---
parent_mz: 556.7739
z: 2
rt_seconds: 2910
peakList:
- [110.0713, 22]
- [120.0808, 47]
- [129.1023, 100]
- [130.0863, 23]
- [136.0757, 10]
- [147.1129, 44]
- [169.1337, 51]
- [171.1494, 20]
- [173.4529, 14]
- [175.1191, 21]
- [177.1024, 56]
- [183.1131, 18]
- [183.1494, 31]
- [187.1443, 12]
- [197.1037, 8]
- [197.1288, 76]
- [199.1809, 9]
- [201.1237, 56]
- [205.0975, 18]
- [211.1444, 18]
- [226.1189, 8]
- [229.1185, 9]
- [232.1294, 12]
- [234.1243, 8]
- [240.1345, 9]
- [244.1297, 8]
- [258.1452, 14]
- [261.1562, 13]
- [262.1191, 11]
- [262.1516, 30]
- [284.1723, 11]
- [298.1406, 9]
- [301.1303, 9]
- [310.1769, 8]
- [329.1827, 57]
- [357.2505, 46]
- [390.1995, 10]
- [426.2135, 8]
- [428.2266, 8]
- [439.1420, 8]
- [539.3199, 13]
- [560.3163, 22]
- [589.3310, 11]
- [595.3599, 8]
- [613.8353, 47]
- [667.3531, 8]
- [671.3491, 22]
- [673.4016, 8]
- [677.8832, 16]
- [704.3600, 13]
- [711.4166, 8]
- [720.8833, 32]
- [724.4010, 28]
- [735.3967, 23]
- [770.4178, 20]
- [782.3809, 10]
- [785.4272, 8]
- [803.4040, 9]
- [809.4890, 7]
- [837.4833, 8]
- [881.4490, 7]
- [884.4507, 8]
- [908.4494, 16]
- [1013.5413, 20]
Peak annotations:
- y1+ +K, 147.1129
- y3+ +NE, 390.1995
- y5+ +AK, 589.3310
- y6+ +D, 704.3600
- y7++ +F, 426.2135
- y8+ +G, 908.4494
- b2+ +GF, 205.0975
- b3+ +G, 262.1191
- y1-H2O+, 129.1023
- y1-NH3+, 130.0863
- y2-H2O+, 258.1452
- a2+, 177.1024
- a3+, 234.1243
- Imm-F, 120.0808
Interpretation: GFGFDAKNEK, 0.99
Mods: none | Chemical formula: C50H73N13O16 | Theoretical neutral mass: 1111.5298 Da | Precursor mass error: +3.1 ppm | Intensity explained: 29% | Protein match: Chaperonin GroEL (groEL, Q8R5X7) | Species: Fusobacterium nucleatum

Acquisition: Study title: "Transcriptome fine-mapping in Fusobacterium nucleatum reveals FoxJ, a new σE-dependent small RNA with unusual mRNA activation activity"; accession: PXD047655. The specimen is from Fusobacterium nucleatum subsp. nucleatum ATCC 23726. The sample: strain: ATCC 23726; material: cells; genome: NZ_CP028109.1. Proteins were cut into peptides with trypsin. Tandem mass spectra were obtained on Orbitrap Fusion by means of HCD fragmentation.